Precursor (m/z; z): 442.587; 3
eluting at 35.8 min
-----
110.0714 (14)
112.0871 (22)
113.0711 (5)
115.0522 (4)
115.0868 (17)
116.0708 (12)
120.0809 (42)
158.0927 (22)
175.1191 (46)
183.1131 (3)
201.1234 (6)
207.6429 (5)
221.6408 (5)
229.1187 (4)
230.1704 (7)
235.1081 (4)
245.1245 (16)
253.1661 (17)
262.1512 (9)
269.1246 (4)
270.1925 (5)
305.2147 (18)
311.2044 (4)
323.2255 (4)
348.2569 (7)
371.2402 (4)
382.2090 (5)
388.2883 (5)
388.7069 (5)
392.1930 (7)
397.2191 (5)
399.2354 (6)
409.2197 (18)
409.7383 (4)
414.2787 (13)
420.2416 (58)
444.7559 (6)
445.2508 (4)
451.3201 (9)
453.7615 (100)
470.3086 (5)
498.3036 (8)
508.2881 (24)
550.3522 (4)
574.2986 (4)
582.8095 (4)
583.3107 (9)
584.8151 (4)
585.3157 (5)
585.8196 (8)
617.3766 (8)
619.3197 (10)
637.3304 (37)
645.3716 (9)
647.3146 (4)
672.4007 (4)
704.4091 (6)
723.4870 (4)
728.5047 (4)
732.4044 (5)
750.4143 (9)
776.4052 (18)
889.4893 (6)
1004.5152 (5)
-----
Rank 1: [TMTpro]-DLREVFSR
Probability: 99%
PTMs: a TMTpro tag on the N-terminus | Bond coverage: 7 of 7 | Source protein: Transformer-2 protein homolog alpha (TRA2A, Q13595) | Protein's organism: Homo sapiens
Explained peaks: 175.1191 [y1 +R]; 262.1512 [y2 +S]; 409.2197 [y3 +F]; 508.2881 [y4 +V]; 637.3304 [y5 +E]; 397.2191 [y6++ +R]; 453.7615 [y7++ +L]; 420.2416 [b1 +[TMTpro]-D]; 409.7383 [b4++ +LRE]; 158.0927 [y1-NH3]; 245.1245 [y2-NH3]; 392.1930 [y3-NH3]; 619.3197 [y5-H2O]; 776.4052 [y6-NH3]; 388.7069 [y6-NH3++]; 889.4893 [y7-NH3]; 444.7559 [y7-H2O++]; 445.2508 [y7-NH3++]; 672.4007 [b3-NH3]; 201.1234 [int. EV-CO]; 229.1187 [int. EV]; 235.1081 [int. FS]; 270.1925 [int. LR]; 399.2354 [int. LRE]; 498.3036 [int. LREV]; 112.0871 [imm R-NH3]; 120.0809 [imm F]; 305.2147 [whole tag]

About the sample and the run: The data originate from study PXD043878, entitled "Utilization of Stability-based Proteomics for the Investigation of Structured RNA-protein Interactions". The sample was sourced from Homo sapiens. Conditions of this sample: strain: LNCaP; material: nuclear lysate. enzyme=trypsin. Instrument used: Orbitrap Exploris 480. Fragmentation used: HCD.